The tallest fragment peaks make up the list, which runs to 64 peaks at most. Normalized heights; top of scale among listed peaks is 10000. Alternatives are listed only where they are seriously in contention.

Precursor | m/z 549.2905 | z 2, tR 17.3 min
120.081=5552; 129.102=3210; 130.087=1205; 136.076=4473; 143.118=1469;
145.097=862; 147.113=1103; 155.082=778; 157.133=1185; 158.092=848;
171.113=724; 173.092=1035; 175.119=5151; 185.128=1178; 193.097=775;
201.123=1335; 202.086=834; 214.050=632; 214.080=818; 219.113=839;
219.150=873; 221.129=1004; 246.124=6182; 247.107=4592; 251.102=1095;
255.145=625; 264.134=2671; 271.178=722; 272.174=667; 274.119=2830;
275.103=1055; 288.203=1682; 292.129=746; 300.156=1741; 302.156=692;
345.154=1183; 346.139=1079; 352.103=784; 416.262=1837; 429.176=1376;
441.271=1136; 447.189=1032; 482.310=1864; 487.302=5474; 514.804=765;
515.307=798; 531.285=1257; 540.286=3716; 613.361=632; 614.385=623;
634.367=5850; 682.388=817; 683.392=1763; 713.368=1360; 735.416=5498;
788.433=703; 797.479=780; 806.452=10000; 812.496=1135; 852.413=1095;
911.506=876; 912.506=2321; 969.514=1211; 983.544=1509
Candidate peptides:
1. QYATFAQIR	near certain
Mods: none
Precursor mass error: -0.1 ppm
Matched intensity: 55%
Cleavages seen: 8 of 8
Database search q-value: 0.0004
Precursor neutral mass: 1096.566 Da
Stretches of unproven order: none
Assignments: y7+ at 806.452 | y5+ at 634.367 | imm(F) at 120.081 | y6+ at 735.416 | y4+ at 487.302 | y1+ at 175.119 | imm(Y) at 136.076 | p-H2O++ at 540.286 | b2-H2O+ at 274.119 | a2+ at 264.134 | y3+ at 416.262 | y2+ at 288.203 | y8+ at 969.514 | b3-H2O+ at 345.154 | b3-NH3+ at 346.139 | b2-NH3+ at 275.103 | int. AT at 173.092 | b4-NH3+ at 447.189 | int. AT-CO at 145.097 | y1-NH3+ at 158.092 | int. FA at 219.113 | int. AT-H2O at 155.082 | b2+ at 292.129 | y2-NH3+ at 271.178

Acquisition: Enzyme: trypsin. Data were collected with HCD fragmentation on Q Exactive HF.